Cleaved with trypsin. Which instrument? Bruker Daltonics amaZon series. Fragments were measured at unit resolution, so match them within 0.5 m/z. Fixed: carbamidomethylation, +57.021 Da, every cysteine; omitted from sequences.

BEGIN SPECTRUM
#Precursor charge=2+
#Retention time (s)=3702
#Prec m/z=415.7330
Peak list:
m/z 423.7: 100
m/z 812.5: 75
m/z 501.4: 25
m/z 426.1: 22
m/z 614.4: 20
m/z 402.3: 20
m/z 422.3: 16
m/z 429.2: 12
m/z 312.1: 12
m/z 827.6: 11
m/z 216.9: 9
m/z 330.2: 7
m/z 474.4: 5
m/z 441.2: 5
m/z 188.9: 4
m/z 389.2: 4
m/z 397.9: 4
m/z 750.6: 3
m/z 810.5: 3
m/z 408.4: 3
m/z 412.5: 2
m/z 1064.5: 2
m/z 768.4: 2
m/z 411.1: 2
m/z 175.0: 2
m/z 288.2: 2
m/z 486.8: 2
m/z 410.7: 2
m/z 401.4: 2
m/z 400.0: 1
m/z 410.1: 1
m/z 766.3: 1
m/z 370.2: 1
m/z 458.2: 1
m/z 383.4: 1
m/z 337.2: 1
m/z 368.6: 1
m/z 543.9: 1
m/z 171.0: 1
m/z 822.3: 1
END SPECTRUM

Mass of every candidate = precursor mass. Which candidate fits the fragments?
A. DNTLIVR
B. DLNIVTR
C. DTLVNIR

Option C.

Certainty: 0.99
Assigned peaks: 175.0: y1, 288.2: y2, 402.3: y3, 501.4: y4, 614.4: y5, 216.9: b2, 330.2: b3, 429.2: b4, 312.1: b3-18, 411.1: b4-18